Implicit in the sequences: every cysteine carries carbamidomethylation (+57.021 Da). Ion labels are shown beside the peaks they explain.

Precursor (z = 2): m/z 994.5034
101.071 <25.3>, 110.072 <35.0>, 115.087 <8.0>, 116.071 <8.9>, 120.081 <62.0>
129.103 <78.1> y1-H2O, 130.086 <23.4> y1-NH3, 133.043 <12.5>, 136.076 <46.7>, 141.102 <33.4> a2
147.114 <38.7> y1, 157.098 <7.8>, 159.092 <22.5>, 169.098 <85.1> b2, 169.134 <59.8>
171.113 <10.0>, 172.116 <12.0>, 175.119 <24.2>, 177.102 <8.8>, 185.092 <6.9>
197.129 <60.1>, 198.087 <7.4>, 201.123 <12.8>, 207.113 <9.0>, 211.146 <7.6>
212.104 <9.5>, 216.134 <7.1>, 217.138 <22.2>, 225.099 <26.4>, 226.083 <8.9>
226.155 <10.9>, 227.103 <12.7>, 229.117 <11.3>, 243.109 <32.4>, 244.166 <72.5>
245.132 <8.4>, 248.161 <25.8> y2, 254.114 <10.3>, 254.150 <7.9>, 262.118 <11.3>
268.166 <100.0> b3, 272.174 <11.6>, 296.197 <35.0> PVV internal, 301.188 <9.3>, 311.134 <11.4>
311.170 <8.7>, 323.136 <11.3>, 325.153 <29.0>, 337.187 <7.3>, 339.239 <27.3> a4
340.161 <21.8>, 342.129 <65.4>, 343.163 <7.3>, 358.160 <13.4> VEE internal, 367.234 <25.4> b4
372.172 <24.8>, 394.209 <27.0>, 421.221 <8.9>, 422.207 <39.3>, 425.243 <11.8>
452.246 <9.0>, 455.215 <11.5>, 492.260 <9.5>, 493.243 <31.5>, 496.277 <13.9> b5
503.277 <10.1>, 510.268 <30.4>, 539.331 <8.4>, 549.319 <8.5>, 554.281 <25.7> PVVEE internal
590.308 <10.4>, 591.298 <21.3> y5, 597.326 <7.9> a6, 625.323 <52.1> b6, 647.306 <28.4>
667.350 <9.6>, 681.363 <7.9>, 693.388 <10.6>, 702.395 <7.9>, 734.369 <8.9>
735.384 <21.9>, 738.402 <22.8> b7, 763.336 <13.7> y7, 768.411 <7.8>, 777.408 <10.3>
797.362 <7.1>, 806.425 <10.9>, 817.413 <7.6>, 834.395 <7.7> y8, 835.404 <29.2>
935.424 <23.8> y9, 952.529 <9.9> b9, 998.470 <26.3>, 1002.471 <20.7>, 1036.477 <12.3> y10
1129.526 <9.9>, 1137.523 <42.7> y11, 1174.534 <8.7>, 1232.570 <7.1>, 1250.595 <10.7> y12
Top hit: APVVEEIITTTAGDDEVTK, probability 0.99
Mods: none
Molecular formula: C85H142N20O34
Theoretical neutral mass: 1986.9997 Da
Error: -3.8 ppm
Share of listed intensity explained: 35%
From protein: glutaminase (pdx-2, Q1K8F5)
Organism: Neurospora crassa
Precursor neutral mass: 1986.992 Da

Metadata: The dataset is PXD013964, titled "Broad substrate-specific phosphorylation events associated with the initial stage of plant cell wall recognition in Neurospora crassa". Species sampled: Neurospora crassa. The digest was prepared with trypsin. Measurements were performed with Q Exactive as the instrument.